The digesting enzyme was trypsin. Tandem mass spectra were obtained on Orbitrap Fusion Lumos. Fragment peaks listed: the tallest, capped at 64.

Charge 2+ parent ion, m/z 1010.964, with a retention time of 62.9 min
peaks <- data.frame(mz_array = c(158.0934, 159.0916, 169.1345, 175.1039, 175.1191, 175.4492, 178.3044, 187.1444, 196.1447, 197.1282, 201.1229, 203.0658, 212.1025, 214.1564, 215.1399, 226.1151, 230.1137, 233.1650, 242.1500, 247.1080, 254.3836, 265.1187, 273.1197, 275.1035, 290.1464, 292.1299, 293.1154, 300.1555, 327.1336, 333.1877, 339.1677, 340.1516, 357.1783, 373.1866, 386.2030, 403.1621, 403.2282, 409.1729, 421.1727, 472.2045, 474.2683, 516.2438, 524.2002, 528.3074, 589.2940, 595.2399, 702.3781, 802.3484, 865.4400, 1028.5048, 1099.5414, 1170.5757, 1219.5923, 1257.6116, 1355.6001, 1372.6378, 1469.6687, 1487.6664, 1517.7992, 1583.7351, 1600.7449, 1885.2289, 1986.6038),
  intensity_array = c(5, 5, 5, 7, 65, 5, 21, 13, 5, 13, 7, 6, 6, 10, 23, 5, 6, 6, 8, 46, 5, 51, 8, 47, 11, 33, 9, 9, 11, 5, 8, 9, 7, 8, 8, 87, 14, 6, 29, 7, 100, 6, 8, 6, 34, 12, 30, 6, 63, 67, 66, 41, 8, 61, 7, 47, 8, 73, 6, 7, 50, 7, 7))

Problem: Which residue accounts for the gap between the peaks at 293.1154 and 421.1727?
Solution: gap=128.0573; residue=glutamine (Q); residue mass=128.0586

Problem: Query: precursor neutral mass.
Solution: From (m/z − 1.00728) × 2 we get 2019.913 Da.

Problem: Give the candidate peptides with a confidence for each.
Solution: EYQLN(deam)DSAAYYLN(deam)ALDR - 99%

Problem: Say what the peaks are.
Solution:
474.27	y(4)
403.16	b(3)-H2O
1487.67	y(13)
1028.50	y(8)
1099.54	y(9)
175.12	y(1)
865.44	y(7)
1257.61	y(11)
265.12	a(2)
1600.74	y(14)
275.10	b(2)-H2O
1372.64	y(12)
1170.58	y(10)
589.29	y(5)
292.13	int. YQ
702.38	y(6)
421.17	b(3)
403.23	y(3)
327.13	int. YY
290.15	y(2)
214.16	int. QL-CO
300.16	int. LN(deam)A
293.12	b(2)
242.15	int. QL
386.20	y(3)-NH3
273.12	y(2)-NH3
357.18	int. QLN(deam)
1583.74	y(14)-NH3
1355.60	y(12)-NH3
472.20	int. QLN(deam)D
212.10	int. SAA-H2O
203.07	int. DS
516.24	b(4)-H2O
230.11	int. SAA
158.09	y(1)-NH3

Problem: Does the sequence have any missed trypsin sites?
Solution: None.